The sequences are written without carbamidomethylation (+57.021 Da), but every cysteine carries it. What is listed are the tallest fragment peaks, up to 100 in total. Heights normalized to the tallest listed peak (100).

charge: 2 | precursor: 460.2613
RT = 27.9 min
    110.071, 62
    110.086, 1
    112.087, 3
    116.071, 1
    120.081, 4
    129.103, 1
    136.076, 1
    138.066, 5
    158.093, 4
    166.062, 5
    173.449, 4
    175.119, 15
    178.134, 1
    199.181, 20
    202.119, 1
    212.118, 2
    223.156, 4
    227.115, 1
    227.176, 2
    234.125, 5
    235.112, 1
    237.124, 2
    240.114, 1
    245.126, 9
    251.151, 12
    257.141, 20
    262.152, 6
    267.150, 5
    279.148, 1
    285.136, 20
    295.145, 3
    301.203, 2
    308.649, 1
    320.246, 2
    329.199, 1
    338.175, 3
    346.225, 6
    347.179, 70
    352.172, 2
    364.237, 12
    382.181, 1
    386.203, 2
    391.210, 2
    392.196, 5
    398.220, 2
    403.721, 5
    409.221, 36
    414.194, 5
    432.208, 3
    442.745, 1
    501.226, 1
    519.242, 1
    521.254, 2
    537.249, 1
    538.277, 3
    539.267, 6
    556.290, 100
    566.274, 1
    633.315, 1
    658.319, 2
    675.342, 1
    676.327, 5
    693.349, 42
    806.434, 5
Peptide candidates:
1. LLHFFSR [0.99]
Modifications: none | Theoretical neutral mass: 918.5076 Da | Explained intensity: 89% | Backbone bonds with an ion: 6 of 6 | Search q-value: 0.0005 | Organism: Fusobacterium nucleatum | Precursor neutral mass: 918.508 Da | Order taken from the database: none
Explained peaks: 110.071 [immonium H], 112.087 [immonium R-NH3], 120.081 [immonium F], 158.093 [y1-NH3], 175.119 [y1], 199.181 [a2], 223.156 [internal LH-CO], 227.176 [b2], 245.126 [y2-NH3], 251.151 [internal LH], 257.141 [internal HF-CO], 262.152 [y2], 267.150 [internal FF-CO], 285.136 [internal HF], 295.145 [internal FF], 338.175 [y5-H2O++], 346.225 [b3-H2O], 347.179 [y5++], 364.237 [b3], 391.210 [y3-H2O], 392.196 [y3-NH3], 398.220 [internal LHF], 403.721 [y6++], 409.221 [y3], 432.208 [internal HFF], 538.277 [y4-H2O], 539.267 [y4-NH3], 556.290 [y4], 675.342 [y5-H2O], 676.327 [y5-NH3], 693.349 [y5], 806.434 [y6]

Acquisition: Derived from Fusobacterium nucleatum subsp. nucleatum ATCC 23726. Sample conditions: strain: ATCC 23726. Enzymatic digestion was performed using trypsin. The instrument in this experiment was Orbitrap Fusion; ions were fragmented by HCD.